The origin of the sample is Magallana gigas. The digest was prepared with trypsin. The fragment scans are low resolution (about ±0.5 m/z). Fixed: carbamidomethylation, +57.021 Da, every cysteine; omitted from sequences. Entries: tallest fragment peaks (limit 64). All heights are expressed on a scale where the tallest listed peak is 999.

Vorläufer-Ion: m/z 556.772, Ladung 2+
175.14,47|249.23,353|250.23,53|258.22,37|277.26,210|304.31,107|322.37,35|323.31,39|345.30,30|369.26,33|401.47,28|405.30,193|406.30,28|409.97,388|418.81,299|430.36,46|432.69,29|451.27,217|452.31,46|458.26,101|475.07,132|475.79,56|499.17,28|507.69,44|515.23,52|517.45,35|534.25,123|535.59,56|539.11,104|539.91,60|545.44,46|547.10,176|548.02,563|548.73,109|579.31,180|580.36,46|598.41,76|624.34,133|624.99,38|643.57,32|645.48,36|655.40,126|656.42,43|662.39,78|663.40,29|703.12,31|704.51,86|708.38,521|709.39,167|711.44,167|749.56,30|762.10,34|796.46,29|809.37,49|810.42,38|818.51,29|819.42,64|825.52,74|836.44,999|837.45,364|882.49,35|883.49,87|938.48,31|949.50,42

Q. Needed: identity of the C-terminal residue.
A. Arginine [R].

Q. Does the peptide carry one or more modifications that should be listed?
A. The answer is no.

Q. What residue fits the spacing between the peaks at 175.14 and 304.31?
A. It works out to 129.17, which fits glutamate (E) (residue mass 129.04).

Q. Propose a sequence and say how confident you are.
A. {"YLQEQFER": "95%", "YIQEQFER": "5%"}

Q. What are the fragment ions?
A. 175.14 is y1 +R | 304.31 is y2 +E | 451.27 is y3 +F | 579.31 is y4 +Q | 708.38 is y5 +E | 836.44 is y6 +Q | 418.81 is y6(2+) | 949.50 is y7 +L | 277.26 is b2 +YL | 405.30 is b3 +Q | 534.25 is b4 +E | 662.39 is b5 +Q | 809.37 is b6 +F | 938.48 is b7 +E | 818.51 is y6-H2O | 819.42 is y6-NH3 | 409.97 is y6-H2O(2+) | 249.23 is a2 | 548.02 is precursor-H2O(2+) | 406.30 is b3 M+1 | 452.31 is y3 M+1 | 580.36 is y4 M+1 | 663.40 is b5 M+1 | 709.39 is y5 M+1 | 837.45 is y6 M+1

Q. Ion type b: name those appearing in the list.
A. b2, b3, b4, b5, b6 and b7.

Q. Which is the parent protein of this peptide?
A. Uncharacterized protein (CGI_10012933, K1S6T2), residues 28 to 35; it is shared, with other genes numbering 3.